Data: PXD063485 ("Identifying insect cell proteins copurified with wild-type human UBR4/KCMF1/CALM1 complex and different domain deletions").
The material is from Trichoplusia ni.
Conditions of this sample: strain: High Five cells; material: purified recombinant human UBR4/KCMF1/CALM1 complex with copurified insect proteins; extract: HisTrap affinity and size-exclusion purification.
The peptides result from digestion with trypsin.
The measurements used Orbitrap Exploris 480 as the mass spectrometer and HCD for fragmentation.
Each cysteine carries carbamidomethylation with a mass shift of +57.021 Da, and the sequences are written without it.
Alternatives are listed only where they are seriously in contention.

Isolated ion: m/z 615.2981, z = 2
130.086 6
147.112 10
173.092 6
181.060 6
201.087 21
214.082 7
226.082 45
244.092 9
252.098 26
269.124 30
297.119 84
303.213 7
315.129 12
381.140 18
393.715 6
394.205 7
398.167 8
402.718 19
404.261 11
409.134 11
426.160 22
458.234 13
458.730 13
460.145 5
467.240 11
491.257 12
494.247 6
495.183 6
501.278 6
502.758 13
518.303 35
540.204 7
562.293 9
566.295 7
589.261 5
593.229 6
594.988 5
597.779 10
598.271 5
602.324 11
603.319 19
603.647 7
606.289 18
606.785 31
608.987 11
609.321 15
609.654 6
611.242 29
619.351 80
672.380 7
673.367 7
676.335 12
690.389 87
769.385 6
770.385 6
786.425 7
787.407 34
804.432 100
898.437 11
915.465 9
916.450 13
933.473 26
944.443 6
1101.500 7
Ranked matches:
* [Glu->pyro-Glu]-ENAENATNTRK - 0.75
Observed mass: 1228.582 Da
Matched peaks:
  130.086 y1-NH3
  147.112 y1
  173.092 AT internal
  201.087 AE internal
  226.082 b2
  244.092 EN internal
  269.124 a3
  297.119 b3
  303.213 y2
  315.129 NAE internal
  393.715 y7-H2O 2+
  394.205 y7-NH3 2+
  398.167 a4
  402.718 y7 2+
  404.261 y3
  409.134 b4-NH3
  426.160 b4
  458.234 y8-H2O 2+
  458.730 y8-NH3 2+
  467.240 y8 2+
  494.247 y9-NH3 2+
  501.278 y4-NH3
  502.758 y9 2+
  518.303 y4
  540.204 b5
  593.229 b6-H2O
  602.324 y5-NH3
  606.289 precursor-H2O 2+
  606.785 precursor-NH3 2+
  611.242 b6
  619.351 y5
  672.380 y6-H2O
  673.367 y6-NH3
  690.389 y6
  786.425 y7-H2O
  787.407 y7-NH3
  804.432 y7
  915.465 y8-H2O
  916.450 y8-NH3
  933.473 y8